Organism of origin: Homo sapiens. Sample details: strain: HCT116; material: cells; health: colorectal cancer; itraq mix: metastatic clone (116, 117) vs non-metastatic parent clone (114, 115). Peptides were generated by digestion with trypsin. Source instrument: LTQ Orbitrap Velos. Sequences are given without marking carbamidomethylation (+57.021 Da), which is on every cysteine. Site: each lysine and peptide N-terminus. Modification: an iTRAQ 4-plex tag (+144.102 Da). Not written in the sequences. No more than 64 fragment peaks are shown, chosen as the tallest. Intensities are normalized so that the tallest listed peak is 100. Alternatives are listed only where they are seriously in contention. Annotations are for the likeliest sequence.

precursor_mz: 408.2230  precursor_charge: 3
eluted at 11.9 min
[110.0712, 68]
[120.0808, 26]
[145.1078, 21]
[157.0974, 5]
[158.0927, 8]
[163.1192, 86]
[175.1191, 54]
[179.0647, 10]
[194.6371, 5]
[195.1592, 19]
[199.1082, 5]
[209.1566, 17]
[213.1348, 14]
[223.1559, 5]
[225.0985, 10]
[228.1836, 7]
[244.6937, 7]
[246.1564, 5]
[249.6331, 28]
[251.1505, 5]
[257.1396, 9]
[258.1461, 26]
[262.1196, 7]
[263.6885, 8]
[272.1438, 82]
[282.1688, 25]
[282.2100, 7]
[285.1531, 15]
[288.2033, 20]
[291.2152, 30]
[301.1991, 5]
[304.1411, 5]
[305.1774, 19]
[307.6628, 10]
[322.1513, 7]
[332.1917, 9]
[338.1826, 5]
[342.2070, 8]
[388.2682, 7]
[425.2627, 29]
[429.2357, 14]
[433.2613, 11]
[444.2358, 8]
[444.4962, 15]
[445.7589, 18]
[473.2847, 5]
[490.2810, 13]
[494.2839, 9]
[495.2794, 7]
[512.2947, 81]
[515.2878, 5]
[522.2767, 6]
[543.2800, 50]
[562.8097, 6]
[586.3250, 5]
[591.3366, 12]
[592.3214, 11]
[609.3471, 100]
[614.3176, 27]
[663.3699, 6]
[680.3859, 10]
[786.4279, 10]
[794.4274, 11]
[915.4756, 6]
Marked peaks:
  110.0712 H immonium
  120.0808 F immonium
  145.1078 intact tag
  158.0927 y1-NH3
  175.1191 y1
  213.1348 y3++
  223.1559 internal HI-CO
  225.0985 internal SH
  251.1505 internal HI
  262.1196 internal FN
  272.1438 b3++
  282.1688 b1
  288.2033 y2
  304.1411 internal PSH-H2O
  305.1774 y5++
  307.6628 b4++
  322.1513 internal PSH
  338.1826 internal SHI
  425.2627 y3
  429.2357 b2
  494.2839 y4-H2O
  512.2947 y4
  515.2878 a3
  543.2800 b3
  586.3250 a4
  591.3366 y5-H2O
  592.3214 y5-NH3
  609.3471 y5
  614.3176 b4
  680.3859 y6
  794.4274 y7
Match: HFNAPSHIR (prob. 99%)
Molecular formula: C52[13C]3H83N18[15N]O13
Monoisotopic mass: 1221.6489 Da
Explained intensity: 64%
Backbone bonds with an ion: 8 of 8
Protein's organism: Homo sapiens
Neutral mass: 1221.647 Da
Residues whose order the peaks leave open: none